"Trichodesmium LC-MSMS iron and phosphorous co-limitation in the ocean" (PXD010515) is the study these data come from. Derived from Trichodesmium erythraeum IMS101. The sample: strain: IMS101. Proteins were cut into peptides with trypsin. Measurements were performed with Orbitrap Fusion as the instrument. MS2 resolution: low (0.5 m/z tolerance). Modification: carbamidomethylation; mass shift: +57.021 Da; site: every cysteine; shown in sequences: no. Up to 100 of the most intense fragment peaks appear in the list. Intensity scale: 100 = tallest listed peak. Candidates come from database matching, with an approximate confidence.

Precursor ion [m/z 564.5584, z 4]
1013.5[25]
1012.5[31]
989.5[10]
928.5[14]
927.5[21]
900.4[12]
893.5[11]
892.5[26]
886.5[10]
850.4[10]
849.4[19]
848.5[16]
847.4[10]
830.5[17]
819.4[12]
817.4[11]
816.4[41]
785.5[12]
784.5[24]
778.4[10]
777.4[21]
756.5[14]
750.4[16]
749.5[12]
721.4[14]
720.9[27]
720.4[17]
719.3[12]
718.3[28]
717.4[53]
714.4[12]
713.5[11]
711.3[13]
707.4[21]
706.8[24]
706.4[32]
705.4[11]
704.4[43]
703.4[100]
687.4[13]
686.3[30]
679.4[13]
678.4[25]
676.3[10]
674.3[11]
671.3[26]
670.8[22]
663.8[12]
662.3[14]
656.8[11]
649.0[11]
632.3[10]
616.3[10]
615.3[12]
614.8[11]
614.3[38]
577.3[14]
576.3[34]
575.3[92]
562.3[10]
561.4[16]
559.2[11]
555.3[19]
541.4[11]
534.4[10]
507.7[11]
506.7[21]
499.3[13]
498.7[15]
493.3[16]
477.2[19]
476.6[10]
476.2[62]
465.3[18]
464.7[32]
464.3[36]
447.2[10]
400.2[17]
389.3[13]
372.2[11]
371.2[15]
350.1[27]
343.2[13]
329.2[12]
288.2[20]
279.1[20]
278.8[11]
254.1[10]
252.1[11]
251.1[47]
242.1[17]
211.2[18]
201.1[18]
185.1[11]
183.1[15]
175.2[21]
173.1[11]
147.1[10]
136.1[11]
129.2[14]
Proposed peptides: {"RVDKN(+0.98)GGNGIPSSGVIQVSTIR": "85%"}
Mods: deamidation on N5
Elemental formula: C94H163N31O33
Calculated monoisotopic mass: 2254.2030 Da
Intensity explained: 38%
Bonds covered: 13 of 21
Protein match: Probable transcriptional regulator ycf27 (Tery_0954, Q117I0)
Protein positions: 122-143
Organism: Trichodesmium erythraeum
Order not shown by the fragments: R1-D3, G7-I10, S12-G14, T20-I21
Peak labels: 175.2: y1 | 288.2: y2 or y5^2 | 343.2: a3 | 371.2: b3 | 389.3: y3 | 476.2: y4 | 499.3: b4 | 506.7: b10^2 | 555.3: b11^2 | 575.3: y5 | 576.3: y5 M+1 | 614.3: b5 | 670.8: b14^2 | 671.3: b6 | 686.3: y6-NH3 | 687.4: y6-NH3 M+1 | 703.4: y6 | 704.4: y6 M+1 | 711.3: b7-NH3 or b15-H2O^2 | 720.4: b15^2 | 816.4: y7 | 817.4: y7 M+1 | 1012.5: b10 | 1013.5: b10 M+1